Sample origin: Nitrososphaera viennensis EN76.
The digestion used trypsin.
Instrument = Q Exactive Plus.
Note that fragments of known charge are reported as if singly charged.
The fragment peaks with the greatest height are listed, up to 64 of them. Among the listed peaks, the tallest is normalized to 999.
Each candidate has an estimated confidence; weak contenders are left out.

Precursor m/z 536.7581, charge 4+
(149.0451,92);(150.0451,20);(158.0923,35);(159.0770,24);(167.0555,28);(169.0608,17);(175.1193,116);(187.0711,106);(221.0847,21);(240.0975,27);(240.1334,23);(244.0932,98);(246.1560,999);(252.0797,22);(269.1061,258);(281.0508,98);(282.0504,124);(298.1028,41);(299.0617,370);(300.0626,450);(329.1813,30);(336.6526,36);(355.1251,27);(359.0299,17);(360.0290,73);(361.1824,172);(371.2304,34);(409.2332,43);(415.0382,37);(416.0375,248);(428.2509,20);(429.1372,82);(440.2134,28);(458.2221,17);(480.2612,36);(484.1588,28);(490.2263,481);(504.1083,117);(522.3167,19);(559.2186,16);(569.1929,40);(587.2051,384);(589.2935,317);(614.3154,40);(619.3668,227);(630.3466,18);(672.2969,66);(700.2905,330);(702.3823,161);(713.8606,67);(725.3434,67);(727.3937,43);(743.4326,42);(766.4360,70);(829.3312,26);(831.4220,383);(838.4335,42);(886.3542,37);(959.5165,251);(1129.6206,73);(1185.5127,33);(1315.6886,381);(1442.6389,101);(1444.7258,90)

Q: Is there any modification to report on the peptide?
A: Yes, report carbamidomethylation on C3.

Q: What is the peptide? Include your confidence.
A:
  MHC[Carbamidomethyl]TGLEGEGIKEIVEDAR, confident

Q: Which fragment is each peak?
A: 246.1560: y2; 490.2263: y4; 587.2051: b5; 831.4220: y7; 1315.6886: y12; 700.2905: b6; 589.2935: y5; 269.1061: b2; 959.5165: y8; 361.1824: y3; 702.3823: y6; 175.1193: y1; 187.0711: internal EG; 1442.6389: b13; 244.0932: internal GEG; 1444.7258: y13; 429.1372: b3; 1129.6206: y10; 713.8606: y13-H2O 2+; 672.2969: a6; 569.1929: b5-H2O; 886.3542: b8; 480.2612: y8 2+; 158.0923: y1-NH3; 371.2304: internal IKE; 1185.5127: b11; 829.3312: b7; 159.0770: internal TG; 428.2509: internal EGIK; 169.0608: internal EG-H2O